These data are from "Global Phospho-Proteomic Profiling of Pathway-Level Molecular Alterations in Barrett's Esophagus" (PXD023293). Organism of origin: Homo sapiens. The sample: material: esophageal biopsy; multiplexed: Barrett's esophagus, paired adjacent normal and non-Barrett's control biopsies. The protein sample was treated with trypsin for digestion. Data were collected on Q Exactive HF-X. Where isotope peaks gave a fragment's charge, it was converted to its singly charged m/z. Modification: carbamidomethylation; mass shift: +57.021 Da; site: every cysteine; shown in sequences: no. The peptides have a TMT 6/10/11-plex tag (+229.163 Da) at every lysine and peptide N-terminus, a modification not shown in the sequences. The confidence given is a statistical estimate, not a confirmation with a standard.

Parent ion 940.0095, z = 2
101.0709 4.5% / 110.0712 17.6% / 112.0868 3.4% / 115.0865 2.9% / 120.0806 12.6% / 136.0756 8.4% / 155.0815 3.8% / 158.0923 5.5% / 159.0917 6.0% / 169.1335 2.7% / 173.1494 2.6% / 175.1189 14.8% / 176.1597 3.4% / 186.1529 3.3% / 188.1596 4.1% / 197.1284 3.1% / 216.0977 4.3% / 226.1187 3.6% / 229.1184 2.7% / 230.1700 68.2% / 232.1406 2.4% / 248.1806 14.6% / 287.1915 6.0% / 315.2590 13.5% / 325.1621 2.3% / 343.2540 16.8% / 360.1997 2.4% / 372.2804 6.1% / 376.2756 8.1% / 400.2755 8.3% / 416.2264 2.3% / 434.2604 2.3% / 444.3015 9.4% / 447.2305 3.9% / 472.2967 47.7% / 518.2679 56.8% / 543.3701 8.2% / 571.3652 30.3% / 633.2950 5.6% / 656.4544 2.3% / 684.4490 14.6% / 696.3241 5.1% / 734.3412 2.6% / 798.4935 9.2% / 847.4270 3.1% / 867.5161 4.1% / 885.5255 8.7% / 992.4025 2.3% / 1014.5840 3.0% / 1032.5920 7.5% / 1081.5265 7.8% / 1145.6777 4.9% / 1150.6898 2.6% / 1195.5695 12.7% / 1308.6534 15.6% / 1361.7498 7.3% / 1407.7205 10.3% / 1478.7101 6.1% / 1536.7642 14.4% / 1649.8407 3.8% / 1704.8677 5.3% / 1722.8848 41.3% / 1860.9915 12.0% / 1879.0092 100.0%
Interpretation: LEVINSFLTDASQGR (firm, 99%)
Molecular formula: C79[13C]4H136N21[15N]O27 | Calculated monoisotopic mass: 1878.0050 Da | Precursor error: -0.3 ppm | Bonds covered: 14 of 14 | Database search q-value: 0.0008 | From protein: Protein LRATD2 (LRATD2, Q96KN1) | Residues: 148-162 | Species: Homo sapiens | Neutral mass: 1878.004 Da | Residues the ladder does not order: none
Marked peaks: 101.0709 [immonium Q]; 112.0868 [immonium R-NH3]; 120.0806 [immonium F]; 158.0923 [y1-NH3]; 175.1189 [y1]; 216.0977 [SQ internal]; 229.1184 [EV internal]; 230.1700 [cleaved tag]; 232.1406 [y2]; 315.2590 [a1]; 343.2540 [b1]; 360.1997 [y3]; 444.3015 [a2]; 447.2305 [y4]; 472.2967 [b2]; 518.2679 [y5]; 543.3701 [a3]; 571.3652 [b3]; 633.2950 [y6]; 656.4544 [a4]; 684.4490 [b4]; 734.3412 [y7]; 798.4935 [b5]; 847.4270 [y8]; 867.5161 [b6-H2O]; 885.5255 [b6]; 1014.5840 [b7-H2O]; 1032.5920 [b7]; 1081.5265 [y10]; 1145.6777 [b8]; 1195.5695 [y11]; 1308.6534 [y12]; 1361.7498 [b10]; 1407.7205 [y13]; 1536.7642 [y14]; 1879.0092 [prec]